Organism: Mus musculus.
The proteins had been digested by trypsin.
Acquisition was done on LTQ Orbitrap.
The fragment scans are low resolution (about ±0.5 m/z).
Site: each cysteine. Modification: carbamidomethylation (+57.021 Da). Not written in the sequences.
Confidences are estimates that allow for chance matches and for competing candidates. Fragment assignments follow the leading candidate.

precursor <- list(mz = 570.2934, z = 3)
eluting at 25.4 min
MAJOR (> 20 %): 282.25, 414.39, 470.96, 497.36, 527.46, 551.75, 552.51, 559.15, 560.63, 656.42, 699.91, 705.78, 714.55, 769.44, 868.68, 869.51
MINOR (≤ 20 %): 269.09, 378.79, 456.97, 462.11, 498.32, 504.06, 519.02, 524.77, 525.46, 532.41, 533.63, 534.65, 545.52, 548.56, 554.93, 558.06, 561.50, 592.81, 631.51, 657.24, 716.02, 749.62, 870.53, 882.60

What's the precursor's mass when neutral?
Evaluating 3 × (m/z − 1.00728) gives 1707.858 Da.

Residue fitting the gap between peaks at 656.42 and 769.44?
The distance between the peaks is 113.02, which fits the residue mass of leucine or isoleucine (L/I), 113.08.

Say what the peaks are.
ion	m/z
b13++	714.55
y2	282.25
y12++	699.91
b10++	527.46
b9++	470.96
y5	656.42
y6	769.44
b8++	414.39
b7++	378.79
y4	525.46
y13++	749.62
b11++	592.81
y7	882.60
y11++	631.51

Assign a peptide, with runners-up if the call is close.
NPVHNGHALLMQDTR(+6)
Assignment confidence: 99%

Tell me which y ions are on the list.
y2, y4, y5, y6, y7, y11, y12 and y13.

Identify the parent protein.
Bifunctional 3'-phosphoadenosine 5'-phosphosulfate synthase 2 (Papss2, O88428), residues 418 to 432.